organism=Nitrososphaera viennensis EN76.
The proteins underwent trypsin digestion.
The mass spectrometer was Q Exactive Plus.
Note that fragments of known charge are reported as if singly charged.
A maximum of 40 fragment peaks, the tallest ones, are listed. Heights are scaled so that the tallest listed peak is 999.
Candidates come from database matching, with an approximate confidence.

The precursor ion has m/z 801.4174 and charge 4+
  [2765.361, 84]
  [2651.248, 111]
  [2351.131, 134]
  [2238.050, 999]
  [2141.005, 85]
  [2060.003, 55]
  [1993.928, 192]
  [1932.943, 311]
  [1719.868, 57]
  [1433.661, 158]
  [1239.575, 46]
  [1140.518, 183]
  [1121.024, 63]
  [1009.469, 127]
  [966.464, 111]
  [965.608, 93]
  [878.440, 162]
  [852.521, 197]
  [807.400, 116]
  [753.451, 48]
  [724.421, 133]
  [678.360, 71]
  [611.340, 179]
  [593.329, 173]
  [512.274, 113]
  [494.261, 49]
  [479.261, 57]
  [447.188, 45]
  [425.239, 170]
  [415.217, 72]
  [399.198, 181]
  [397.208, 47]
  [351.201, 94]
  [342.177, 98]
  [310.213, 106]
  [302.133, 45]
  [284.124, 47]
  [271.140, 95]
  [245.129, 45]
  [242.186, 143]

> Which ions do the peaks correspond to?
- y3, 351.201
- y4, 479.261
- y6, 678.360
- y7, 807.400
- y8, 878.440
- y9, 1009.469
- y10, 1140.518
- y11, 1239.575
- y13, 1433.661
- y18, 1993.928
- y19, 2141.005
- y20, 2238.050
- y21, 2351.131
- y25, 2765.361
- b2, 242.186
- b7, 753.451
- b8, 852.521
- b9, 965.608
- internal-PF, 245.129
- internal-DSV-H2O, 284.124
- internal-DSV, 302.133
- internal-PVI, 310.213
- internal-VIDS, 415.217
- internal-PVID, 425.239
- internal-PFSD, 447.188
- internal-PVIDS, 512.274
- internal-PVIDSV, 611.340

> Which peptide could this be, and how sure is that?
#1 IKPVIDSVLPFSDMVKGHVMMAEAQQFGK [0.99]

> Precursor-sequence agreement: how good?
Calc. m/z 801.4170, error +0.5 ppm.

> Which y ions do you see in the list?
y3, y4, y6, y7, y8, y9, y10, y11, y13, y18, y19, y20, y21 and y25.